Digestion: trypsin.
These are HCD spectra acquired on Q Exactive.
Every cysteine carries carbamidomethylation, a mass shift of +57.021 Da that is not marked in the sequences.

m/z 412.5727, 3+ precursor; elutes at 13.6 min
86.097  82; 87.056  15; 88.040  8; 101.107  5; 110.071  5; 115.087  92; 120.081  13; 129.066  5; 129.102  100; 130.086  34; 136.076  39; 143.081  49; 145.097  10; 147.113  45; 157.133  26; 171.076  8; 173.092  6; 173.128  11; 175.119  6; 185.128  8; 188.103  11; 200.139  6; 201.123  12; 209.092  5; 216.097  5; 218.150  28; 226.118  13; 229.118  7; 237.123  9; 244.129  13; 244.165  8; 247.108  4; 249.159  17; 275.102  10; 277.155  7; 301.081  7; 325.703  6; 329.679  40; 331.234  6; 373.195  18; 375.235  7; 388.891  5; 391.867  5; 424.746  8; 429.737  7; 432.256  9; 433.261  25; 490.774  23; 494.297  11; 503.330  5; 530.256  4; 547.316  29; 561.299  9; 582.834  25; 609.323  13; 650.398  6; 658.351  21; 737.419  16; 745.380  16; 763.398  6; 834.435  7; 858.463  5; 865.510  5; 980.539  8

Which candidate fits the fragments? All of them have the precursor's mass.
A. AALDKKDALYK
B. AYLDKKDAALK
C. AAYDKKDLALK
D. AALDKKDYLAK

Choice D (AALDKKDYLAK). How many b and y ions match? 11 for A, 4 for B, 5 for C and 13 for D.

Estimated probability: 99%
Peak assignments:
86.10 → immonium L/I
88.04 → immonium D
101.11 → immonium K
115.09 → a2
129.10 → y1-H2O
130.09 → y1-NH3
136.08 → immonium Y
143.08 → b2
147.11 → y1
157.13 → int. AL-CO
185.13 → int. AL
200.14 → y2-H2O
201.12 → y2-NH3
218.15 → y2
229.12 → int. LD
244.13 → int. DK
249.16 → int. YL-CO
277.16 → int. YL
331.23 → y3
388.89 → y10 3+
424.75 → y7-NH3 2+
433.26 → y7 2+
490.77 → y8 2+
494.30 → y4
547.32 → y9 2+
582.83 → y10 2+
609.32 → y5
737.42 → y6
865.51 → y7
980.54 → y8
Another precursor seems to contribute: NTYLSPEERK [z=3] - b2 216.10, y3 432.26, y4 561.30, y5 658.35, y6 745.38, y7 858.46